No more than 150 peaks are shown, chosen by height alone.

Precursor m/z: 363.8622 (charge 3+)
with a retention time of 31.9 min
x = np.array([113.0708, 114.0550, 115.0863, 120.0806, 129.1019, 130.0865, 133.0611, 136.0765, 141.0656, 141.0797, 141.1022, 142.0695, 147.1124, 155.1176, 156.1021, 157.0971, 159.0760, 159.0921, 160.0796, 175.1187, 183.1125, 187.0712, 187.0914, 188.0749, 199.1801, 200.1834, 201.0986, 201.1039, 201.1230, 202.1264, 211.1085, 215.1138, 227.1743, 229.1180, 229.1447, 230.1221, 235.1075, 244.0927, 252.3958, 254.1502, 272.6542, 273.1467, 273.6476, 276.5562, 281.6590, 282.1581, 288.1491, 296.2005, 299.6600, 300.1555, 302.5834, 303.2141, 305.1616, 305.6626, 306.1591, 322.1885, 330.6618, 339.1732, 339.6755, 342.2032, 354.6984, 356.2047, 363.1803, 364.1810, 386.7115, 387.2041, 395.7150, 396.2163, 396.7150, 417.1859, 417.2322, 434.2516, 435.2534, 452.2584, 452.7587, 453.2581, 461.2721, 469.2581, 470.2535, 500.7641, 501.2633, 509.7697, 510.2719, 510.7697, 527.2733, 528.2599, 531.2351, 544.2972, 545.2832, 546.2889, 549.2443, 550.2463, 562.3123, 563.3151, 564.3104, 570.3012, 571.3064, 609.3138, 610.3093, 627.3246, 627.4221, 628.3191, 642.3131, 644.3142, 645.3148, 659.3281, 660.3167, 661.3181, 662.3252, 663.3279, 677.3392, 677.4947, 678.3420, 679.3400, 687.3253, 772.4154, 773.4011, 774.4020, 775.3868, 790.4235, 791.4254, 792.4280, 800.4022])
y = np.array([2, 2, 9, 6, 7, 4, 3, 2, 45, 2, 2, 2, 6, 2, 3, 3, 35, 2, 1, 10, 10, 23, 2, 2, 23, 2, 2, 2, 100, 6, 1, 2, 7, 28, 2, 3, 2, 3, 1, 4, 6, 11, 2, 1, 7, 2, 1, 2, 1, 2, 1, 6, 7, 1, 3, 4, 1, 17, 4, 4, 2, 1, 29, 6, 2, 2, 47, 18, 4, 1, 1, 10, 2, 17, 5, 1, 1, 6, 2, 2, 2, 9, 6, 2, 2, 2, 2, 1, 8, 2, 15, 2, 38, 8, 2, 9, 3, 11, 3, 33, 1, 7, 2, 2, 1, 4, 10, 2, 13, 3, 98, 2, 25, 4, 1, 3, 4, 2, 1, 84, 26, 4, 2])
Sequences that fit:
1) ADILDQMRK: 0.99
Formula: C45H80N14O15S
Monoisotopic mass: 1088.5648 Da
Error: -0.1 ppm
Share of listed intensity explained: 71%
Bonds covered: 8 of 8
Order not shown by the fragments: none
Peak annotations: int. DI-CO (201.1230) | y5+ (677.3392) | y6+ (790.4235) | y6++ (395.7150) | y4+ (562.3123) | a2+ (159.0760) | int. DI (229.1180) | y6+ isotope (791.4254) | y5+ isotope (678.3420) | int. IL-CO (199.1801) | b2+ (187.0712) | y6++ isotope (396.2163) | y5++ (339.1732) | y7++ (452.2584) | y4-NH3++ (273.1467) | y5-NH3+ (660.3167) | y3+ (434.2516) | y8++ (509.7697) | y4-NH3+ (545.2832) | y4+ isotope (563.3151) | y4++ (281.6590) | int. IL (227.1743) | y1-H2O+ (129.1019) | int. DI-CO isotope (202.1264) | y1+ (147.1124) | y8++ isotope (510.2719) | y2+ (303.2141) | y7++ isotope (452.7587) | y6-NH3+ (773.4011) | y5+ 2nd isotope (679.3400) | y5-H2O+ (659.3281) | y6+ 2nd isotope (792.4280) | y5++ isotope (339.6755) | y6++ 2nd isotope (396.7150) | int. DIL (342.2032) | y1-NH3+ (130.0865) | int. DQ (244.0927) | y6-H2O+ (772.4154) | int. DI isotope (230.1221) | y4-NH3++ isotope (273.6476) | int. IL-CO isotope (200.1834) | b3+ (300.1555) | y8-H2O++ (500.7641) | y6-NH3++ (387.2041) | y8-H2O++ isotope (501.2633) | int. DQMR (531.2351) | y4++ isotope (282.1581) | y5-NH3+ isotope (661.3181) | y6-H2O++ (386.7115) | b2+ isotope (188.0749) | y3+ isotope (435.2534) | y6-NH3+ isotope (774.4020) | b5+ (528.2599) | y4-NH3+ isotope (546.2889) | y8++ 2nd isotope (510.7697) | y7++ 2nd isotope (453.2581) | a2+ isotope (160.0796) | y5-NH3++ (330.6618) | int. MR (288.1491) | y3-NH3+ (417.2322)

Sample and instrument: The study's record names Homo sapiens and Mus musculus. Sample conditions: strain: C57BL/6; material: cerebellum; genotype: wild type; extract: whole tissue lysate (8 M urea); method: Orbitrap Exploris 480. The protein sample was treated with trypsin for digestion. Fragmentation type: HCD.